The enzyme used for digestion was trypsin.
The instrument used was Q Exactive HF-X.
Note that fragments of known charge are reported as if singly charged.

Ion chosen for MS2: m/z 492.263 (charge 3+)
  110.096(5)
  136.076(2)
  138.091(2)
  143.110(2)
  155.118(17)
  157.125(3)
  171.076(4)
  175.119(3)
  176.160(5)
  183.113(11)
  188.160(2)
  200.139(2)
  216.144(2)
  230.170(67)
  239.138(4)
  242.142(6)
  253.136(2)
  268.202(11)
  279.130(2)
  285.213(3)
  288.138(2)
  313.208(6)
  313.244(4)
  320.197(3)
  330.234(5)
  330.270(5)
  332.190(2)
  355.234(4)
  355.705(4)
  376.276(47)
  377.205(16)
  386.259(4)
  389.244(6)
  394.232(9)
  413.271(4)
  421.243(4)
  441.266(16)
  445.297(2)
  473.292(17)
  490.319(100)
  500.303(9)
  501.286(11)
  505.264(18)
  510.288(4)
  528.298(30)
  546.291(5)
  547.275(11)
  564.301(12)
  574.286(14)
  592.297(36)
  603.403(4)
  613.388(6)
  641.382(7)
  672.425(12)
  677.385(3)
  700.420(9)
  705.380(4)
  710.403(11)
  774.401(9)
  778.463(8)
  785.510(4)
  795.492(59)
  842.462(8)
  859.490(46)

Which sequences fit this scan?
(tmt)-M(ox)QSLS(ph)LNK(tmt) (firm, 99%)

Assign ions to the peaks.
y1 = 376.276, y2 = 490.319, y3 = 603.403, b1 = 377.205, b2 = 505.264, b3 = 592.297, b4 = 705.380, y2-NH3 = 473.292, y4-H3PO4 = 672.425, y5-H3PO4 = 785.510, b2-CH4SO = 441.266, b3-CH4SO = 528.298, b3-H2O = 574.286, b4-CH4SO = 641.382, b5-H3PO4 = 774.401, a3 = 564.301, a4 = 677.385, whole tag = 230.170

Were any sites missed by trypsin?
Missed cleavages: none.

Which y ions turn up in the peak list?
y1, y2 and y3.

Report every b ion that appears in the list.
b1, b2, b3 and b4.